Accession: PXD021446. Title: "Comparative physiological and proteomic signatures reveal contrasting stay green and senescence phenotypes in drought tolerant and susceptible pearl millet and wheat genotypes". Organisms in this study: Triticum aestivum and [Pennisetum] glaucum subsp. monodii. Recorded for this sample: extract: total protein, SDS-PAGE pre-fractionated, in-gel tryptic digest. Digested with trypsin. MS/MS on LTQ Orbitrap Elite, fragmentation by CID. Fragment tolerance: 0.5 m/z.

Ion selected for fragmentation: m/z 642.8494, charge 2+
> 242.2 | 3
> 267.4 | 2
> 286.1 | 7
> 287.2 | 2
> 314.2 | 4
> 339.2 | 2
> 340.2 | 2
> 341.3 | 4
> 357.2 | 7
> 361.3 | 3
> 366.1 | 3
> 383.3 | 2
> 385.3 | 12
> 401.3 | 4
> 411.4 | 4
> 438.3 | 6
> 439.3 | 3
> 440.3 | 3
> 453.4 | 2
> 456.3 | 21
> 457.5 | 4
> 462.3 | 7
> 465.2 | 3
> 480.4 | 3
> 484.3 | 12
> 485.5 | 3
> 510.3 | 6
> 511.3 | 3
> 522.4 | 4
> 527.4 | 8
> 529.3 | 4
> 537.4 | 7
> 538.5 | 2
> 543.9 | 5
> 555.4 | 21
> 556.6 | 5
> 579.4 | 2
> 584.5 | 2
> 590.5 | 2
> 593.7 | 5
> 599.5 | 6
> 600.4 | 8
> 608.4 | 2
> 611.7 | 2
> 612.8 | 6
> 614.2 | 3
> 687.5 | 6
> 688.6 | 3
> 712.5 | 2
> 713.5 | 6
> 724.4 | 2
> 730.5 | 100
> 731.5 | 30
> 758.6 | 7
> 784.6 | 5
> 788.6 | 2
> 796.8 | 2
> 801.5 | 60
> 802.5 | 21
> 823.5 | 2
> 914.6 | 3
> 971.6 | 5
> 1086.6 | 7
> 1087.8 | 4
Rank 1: VVDGLAPK[Carbamyl]TADR (prob. 85%); else something unlisted (prob. 15%)
Modified residues: carbamylation on K8 | Molecular formula: C54H93N17O19 | Precursor error: +0.7 ppm | Bond coverage: 7 of 11 | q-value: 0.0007 | Residues whose order the peaks leave open: P7-K8, A10-R12
Annotated peaks:
b3	314.2
y3	361.3
y7^2	401.3
a5	456.3
y4	462.3
b5	484.3
b5 iso1	485.5
a6	527.4
b6-H2O	537.4
b6-H2O iso1	538.5
b6	555.4
b6 iso1	556.6
y6-NH3	713.5
y6	730.5
y6 iso1	731.5
y7	801.5
y7 iso1	802.5
b8	823.5
y8	914.6
y9	971.6
y10	1086.6